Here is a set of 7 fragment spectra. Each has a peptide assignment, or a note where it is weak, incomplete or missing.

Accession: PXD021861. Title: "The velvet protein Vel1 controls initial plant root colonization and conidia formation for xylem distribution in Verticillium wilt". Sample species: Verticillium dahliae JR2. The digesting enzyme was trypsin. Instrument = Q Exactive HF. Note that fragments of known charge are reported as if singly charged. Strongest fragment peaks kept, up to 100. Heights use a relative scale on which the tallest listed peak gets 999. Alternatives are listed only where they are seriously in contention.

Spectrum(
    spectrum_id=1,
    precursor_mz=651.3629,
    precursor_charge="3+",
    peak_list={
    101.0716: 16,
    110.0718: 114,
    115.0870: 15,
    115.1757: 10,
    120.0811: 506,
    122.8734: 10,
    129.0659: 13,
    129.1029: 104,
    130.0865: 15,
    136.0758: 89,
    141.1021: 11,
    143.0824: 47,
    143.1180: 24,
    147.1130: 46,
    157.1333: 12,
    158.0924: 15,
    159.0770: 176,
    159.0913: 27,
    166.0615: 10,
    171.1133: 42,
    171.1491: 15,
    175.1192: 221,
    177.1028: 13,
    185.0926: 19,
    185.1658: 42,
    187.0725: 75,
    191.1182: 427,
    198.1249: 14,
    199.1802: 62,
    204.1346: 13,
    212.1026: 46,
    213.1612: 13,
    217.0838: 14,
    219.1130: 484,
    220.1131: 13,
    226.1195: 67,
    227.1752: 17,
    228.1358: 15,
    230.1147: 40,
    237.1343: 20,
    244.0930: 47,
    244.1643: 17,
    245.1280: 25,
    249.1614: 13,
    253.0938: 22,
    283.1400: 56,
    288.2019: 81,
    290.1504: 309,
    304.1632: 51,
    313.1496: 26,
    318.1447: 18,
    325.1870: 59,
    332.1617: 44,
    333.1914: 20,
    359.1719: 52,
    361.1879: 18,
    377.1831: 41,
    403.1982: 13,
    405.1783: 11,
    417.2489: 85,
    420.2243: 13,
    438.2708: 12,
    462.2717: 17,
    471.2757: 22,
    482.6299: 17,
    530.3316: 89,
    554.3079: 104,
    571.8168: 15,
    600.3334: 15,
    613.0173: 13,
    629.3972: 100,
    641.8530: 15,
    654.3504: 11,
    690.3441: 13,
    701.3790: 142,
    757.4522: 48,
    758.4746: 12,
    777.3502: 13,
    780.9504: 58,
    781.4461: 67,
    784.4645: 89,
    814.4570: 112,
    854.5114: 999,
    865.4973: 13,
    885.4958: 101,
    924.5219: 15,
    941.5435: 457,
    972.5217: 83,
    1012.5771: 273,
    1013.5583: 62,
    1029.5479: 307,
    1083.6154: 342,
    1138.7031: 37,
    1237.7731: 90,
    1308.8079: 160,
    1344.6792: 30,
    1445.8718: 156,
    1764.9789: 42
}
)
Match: DAGFDHAVVVRPGAILGTR with an M+1 precursor
Confidence: 90%
PTMs: none; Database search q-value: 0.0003; Measured neutral mass: 1951.067 Da (M+1 peak)
Fragment assignments: 110.0718 = imm. H | 120.0811 = imm. F | 158.0924 = y1-NH3 | 159.0770 = a2 | 175.1192 = y1 | 187.0725 = b2 | 226.1195 = int(PGA) | 244.0930 = b3 | 333.1914 = y3 | 462.2717 = y9-NH3²⁺ | 780.9504 = y15²⁺ | 781.4461 = y15²⁺ M+1 | 784.4645 = y8 | 1138.7031 = y11 | 1237.7731 = y12 | 1308.8079 = y13 | 1445.8718 = y14 | 1764.9789 = y17

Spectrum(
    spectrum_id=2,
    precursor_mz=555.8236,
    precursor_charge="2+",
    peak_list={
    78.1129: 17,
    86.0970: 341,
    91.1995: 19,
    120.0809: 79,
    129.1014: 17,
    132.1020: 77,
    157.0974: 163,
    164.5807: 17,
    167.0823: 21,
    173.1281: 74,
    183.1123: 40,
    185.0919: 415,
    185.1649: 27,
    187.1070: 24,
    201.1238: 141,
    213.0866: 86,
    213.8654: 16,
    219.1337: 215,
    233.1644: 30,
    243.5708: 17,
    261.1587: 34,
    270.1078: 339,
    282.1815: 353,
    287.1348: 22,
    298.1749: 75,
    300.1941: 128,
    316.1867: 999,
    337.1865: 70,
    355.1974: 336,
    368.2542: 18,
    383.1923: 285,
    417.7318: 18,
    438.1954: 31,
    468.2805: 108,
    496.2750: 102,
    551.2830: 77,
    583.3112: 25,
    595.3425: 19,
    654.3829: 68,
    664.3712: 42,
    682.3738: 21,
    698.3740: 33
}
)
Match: LSVLPDGIPSL
Confidence: 99%
PTMs: none; Error: -0.5 ppm; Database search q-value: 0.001; Organism: Verticillium dahliae; Measured neutral mass: 1109.633 Da
Fragment assignments: 86.0970 = imm. L/I | 132.1020 = y1 | 157.0974 = int(PS-CO) | 167.0823 = int(PS-H2O) | 173.1281 = a2 | 183.1123 = b2-H2O | 185.0919 = int(PS) | 187.1070 = int(SV) | 201.1238 = b2 | 213.0866 = int(PD) | 219.1337 = y2 | 270.1078 = int(PDG) | 282.1815 = b3-H2O | 298.1749 = y3-H2O | 300.1941 = b3 | 316.1867 = y3 | 355.1974 = int(GIPS) | 383.1923 = int(LPDG) | 468.2805 = y5-H2O | 583.3112 = y6-H2O | 654.3829 = a7 | 664.3712 = b7-H2O | 682.3738 = b7 | 698.3740 = y7

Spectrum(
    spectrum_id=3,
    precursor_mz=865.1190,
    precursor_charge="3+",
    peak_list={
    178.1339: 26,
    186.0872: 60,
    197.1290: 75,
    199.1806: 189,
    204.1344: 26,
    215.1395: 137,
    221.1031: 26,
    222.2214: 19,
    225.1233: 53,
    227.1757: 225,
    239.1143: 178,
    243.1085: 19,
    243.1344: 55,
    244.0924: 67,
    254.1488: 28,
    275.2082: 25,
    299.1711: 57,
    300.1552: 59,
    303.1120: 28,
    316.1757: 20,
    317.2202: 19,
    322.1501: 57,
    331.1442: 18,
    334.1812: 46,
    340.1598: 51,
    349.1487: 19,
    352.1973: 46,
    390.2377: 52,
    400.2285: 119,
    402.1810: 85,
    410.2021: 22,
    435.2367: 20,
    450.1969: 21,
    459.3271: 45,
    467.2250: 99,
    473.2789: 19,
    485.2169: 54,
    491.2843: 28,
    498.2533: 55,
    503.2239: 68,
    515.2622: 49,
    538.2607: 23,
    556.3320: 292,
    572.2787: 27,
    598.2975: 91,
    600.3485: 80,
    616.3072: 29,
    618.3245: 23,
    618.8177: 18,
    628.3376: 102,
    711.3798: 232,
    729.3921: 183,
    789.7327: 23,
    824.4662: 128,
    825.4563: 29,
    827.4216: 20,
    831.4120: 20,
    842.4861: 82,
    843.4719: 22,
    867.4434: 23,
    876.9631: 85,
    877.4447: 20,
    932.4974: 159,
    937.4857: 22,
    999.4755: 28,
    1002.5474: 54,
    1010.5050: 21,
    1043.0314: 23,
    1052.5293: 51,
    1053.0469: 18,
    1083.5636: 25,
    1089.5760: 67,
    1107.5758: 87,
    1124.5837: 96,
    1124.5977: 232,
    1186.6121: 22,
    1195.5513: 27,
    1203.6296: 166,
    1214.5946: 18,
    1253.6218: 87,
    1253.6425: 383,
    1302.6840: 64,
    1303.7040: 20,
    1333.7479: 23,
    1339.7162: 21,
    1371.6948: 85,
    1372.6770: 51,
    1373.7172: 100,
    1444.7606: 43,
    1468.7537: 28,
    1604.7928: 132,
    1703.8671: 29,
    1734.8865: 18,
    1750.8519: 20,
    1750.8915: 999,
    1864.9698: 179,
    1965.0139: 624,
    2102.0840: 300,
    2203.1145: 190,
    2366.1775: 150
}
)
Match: ILYTHTIPTALDEPWLGDRPQR with an M+1 precursor
Confidence: 99%
PTMs: none; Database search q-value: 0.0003; Measured neutral mass: 2592.335 Da (M+1 peak)
Fragment assignments: 197.1290 = int(TI-H2O) | 199.1806 = a2 | 215.1395 = int(TI) | 221.1031 = int(TH-H2O) | 227.1757 = b2 | 239.1143 = int(TH) | 300.1552 = int(ALD) | 322.1501 = int(THT-H2O) | 340.1598 = int(THT) | 352.1973 = int(HTI) | 390.2377 = b3 | 400.2285 = y3 | 473.2789 = b4-H2O | 491.2843 = b4 | 498.2533 = int(PTALD) | 503.2239 = int(YTHT) | 515.2622 = int(LYTH) | 556.3320 = y4 | 600.3485 = a5 | 618.3245 = y10-H2O²⁺ | 618.8177 = y10-NH3²⁺ | 628.3376 = b5 | 711.3798 = b6-H2O | 729.3921 = b6 | 824.4662 = b7-H2O | 827.4216 = y14²⁺ | 842.4861 = b7 | 867.4434 = b15-H2O²⁺ | 932.4974 = y16²⁺ | 1010.5050 = y8-NH3 | 1043.0314 = y18-NH3²⁺ | 1107.5758 = y9-NH3 | 1124.5977 = y9 | 1253.6425 = y10 | 1339.7162 = b12 | 1468.7537 = b13 | 1750.8915 = y15 | 1864.9698 = b16 | 1965.0139 = y17 | 2102.0840 = y18 | 2203.1145 = y19 | 2366.1775 = y20

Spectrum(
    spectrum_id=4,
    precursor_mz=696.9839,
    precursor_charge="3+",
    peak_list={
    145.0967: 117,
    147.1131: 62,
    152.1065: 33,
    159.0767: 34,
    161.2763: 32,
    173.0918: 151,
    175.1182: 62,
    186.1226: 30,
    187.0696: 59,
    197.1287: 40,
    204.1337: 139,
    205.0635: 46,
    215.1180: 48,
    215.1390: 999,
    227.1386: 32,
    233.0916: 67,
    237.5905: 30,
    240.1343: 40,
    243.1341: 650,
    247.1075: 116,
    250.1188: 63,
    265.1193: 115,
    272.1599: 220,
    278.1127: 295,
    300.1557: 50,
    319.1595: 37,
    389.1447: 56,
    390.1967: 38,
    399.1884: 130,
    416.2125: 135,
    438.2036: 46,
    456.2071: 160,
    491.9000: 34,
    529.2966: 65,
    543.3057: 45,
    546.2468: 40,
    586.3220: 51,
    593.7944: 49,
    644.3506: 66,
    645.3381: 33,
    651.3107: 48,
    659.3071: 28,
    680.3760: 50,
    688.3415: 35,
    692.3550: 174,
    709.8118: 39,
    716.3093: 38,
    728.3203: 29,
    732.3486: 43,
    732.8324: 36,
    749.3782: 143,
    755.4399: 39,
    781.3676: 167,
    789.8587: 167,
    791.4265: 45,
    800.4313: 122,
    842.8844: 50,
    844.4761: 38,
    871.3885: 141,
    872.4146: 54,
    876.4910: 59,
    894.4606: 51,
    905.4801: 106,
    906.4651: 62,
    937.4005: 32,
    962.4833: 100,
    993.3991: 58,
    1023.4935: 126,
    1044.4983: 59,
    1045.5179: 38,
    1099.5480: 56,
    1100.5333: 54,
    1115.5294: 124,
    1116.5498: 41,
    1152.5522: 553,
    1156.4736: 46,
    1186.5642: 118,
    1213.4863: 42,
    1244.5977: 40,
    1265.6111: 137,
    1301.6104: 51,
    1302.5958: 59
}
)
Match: unassigned
Measured neutral mass: 2087.930 Da

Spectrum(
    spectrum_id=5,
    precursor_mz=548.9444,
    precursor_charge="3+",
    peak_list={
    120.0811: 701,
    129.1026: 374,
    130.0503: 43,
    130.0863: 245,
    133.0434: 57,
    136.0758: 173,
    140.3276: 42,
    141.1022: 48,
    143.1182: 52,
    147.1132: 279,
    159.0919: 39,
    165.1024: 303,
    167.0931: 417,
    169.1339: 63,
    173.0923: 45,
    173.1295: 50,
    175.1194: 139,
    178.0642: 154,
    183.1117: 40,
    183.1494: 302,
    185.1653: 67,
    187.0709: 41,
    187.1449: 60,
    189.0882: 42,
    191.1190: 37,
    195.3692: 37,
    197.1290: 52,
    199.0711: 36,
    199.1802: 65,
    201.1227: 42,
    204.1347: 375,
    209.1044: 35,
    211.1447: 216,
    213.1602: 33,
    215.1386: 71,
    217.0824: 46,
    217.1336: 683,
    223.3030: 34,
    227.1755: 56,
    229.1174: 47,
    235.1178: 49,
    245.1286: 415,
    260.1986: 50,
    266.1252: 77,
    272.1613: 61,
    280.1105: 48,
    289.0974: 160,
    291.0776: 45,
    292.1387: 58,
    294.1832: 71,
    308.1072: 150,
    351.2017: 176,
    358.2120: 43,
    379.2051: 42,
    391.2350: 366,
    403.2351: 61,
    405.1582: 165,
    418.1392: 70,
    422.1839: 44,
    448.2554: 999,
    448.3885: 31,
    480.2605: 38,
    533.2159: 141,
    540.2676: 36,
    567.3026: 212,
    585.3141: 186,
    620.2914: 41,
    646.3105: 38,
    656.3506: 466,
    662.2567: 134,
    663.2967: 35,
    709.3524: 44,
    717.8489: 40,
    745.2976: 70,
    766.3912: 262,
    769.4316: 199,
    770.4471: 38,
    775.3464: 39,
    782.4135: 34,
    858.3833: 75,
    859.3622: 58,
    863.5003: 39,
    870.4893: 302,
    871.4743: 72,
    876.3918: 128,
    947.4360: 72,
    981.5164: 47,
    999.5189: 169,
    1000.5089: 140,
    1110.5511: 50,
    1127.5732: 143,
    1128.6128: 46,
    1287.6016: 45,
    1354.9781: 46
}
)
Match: LPFC[Carbamidomethyl]QETLAH[Carbamidomethyl]PFK
Confidence: 70%
Next best: another sequence or form, 30%
Measured neutral mass: 1643.811 Da
Fragment assignments: 120.0811 = imm. F | 129.1026 = y1-H2O | 130.0863 = y1-NH3 | 133.0434 = imm. C(cam) | 147.1132 = y1 | 183.1494 = a2 | 211.1447 = b2 | 294.1832 = y2 | 358.2120 = b3 | 391.2350 = y3 | 405.1582 = int(PFC[Carbamidomethyl]) | 418.1392 = int(C[Carbamidomethyl]QE) | 480.2605 = int(TLAH[Carbamidomethyl]) | 533.2159 = int(PFC[Carbamidomethyl]Q) | 567.3026 = y4-H2O | 585.3141 = y4 | 646.3105 = b5 | 656.3506 = y5 | 662.2567 = int(PFC[Carbamidomethyl]QE) | 717.8489 = y11²⁺ | 769.4316 = y6 | 775.3464 = b6 | 858.3833 = b7-H2O | 859.3622 = b7-NH3 | 870.4893 = y7 | 876.3918 = b7 | 981.5164 = y8-H2O | 999.5189 = y8 | 1110.5511 = y9-NH3 | 1127.5732 = y9 | 1287.6016 = y10

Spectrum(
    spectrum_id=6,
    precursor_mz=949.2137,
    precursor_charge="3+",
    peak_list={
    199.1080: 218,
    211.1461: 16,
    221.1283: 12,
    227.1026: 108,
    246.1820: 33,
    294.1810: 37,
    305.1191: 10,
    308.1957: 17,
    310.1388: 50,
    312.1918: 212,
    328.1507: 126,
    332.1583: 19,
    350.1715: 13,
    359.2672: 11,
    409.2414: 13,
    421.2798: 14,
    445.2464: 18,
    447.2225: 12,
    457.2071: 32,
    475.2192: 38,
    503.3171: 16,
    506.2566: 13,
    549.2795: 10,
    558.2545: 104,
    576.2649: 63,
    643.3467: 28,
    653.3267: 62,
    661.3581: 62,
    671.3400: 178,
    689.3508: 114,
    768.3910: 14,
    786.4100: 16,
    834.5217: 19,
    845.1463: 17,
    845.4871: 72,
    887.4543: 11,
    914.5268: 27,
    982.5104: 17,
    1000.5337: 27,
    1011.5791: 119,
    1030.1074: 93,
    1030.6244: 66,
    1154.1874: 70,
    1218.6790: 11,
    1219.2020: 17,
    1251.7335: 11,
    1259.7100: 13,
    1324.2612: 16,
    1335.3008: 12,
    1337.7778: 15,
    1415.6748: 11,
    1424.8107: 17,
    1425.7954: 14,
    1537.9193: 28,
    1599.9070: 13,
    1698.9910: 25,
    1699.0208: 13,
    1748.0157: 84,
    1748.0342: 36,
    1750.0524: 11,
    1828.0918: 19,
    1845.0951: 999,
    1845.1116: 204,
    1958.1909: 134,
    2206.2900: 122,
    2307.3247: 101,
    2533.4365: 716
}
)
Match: TPIPETFTLPPILSGRIPGPSGLGSLVK with an M+1 precursor
Confidence: 99%
PTMs: none; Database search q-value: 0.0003; Measured neutral mass: 2844.619 Da (M+1 peak)
Fragment assignments: 199.1080 = b2 | 227.1026 = int(PE) | 246.1820 = y2 | 294.1810 = b3-H2O | 308.1957 = int(PIP) | 310.1388 = int(PET-H2O) | 312.1918 = b3 | 328.1507 = int(PET) | 332.1583 = int(TFT-H2O) | 350.1715 = int(TFT) | 359.2672 = y3 | 409.2414 = b4 | 421.2798 = int(LPPI) | 475.2192 = int(PETF) | 503.3171 = y5 | 576.2649 = int(PETFT) | 689.3508 = int(PETFTL) | 768.3910 = b7-H2O | 786.4100 = b7 | 845.1463 = y25³⁺ | 845.4871 = y25³⁺ M+1 | 887.4543 = b8 | 914.5268 = y10 | 982.5104 = b9-H2O | 1000.5337 = b9 | 1011.5791 = y11 | 1030.1074 = y21²⁺ | 1154.1874 = y23²⁺ | 1218.6790 = y24²⁺ | 1337.7778 = y14 | 1424.8107 = y15 | 1537.9193 = y16 | 1748.0342 = y18 | 1828.0918 = y19-NH3 | 1845.0951 = y19 | 1958.1909 = y20 | 2206.2900 = y22 | 2307.3247 = y23 | 2533.4365 = y25

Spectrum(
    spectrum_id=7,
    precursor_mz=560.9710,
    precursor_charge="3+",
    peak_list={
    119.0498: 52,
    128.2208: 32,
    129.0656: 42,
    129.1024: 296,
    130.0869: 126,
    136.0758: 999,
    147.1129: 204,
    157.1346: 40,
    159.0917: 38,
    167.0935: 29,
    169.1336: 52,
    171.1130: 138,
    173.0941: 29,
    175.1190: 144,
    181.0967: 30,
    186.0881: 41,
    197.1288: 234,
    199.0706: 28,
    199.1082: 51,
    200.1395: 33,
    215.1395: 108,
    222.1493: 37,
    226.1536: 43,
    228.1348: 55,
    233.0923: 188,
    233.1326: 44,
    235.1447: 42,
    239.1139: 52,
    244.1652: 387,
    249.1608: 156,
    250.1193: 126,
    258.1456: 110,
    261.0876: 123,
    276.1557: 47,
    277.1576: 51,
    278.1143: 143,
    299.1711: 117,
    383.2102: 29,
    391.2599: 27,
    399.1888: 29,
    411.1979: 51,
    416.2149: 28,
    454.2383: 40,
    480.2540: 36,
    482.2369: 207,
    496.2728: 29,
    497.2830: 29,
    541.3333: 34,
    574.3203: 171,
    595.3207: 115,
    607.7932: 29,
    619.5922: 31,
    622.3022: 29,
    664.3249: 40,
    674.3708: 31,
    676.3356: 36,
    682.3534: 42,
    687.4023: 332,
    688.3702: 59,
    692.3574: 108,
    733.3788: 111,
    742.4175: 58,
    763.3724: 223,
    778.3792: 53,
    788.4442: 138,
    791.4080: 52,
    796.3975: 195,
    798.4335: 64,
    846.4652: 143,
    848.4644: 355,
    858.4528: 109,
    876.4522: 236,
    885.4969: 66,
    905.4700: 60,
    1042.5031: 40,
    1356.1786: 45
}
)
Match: ATTHAISNPTLANIEK
Confidence: 99%
PTMs: none; Error: +4.1 ppm; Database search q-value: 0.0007; Measured neutral mass: 1679.891 Da
Fragment assignments: 129.1024 = y1-H2O | 130.0869 = y1-NH3 | 147.1129 = y1 | 173.0941 = b2 | 258.1456 = y2-H2O | 276.1557 = y2 | 299.1711 = int(LAN) | 411.1979 = b4 | 454.2383 = a5 | 482.2369 = b5 | 574.3203 = y5 | 595.3207 = b6 | 682.3534 = b7 | 687.4023 = y6 | 778.3792 = b8-H2O | 788.4442 = y7 | 796.3975 = b8 | 885.4969 = y8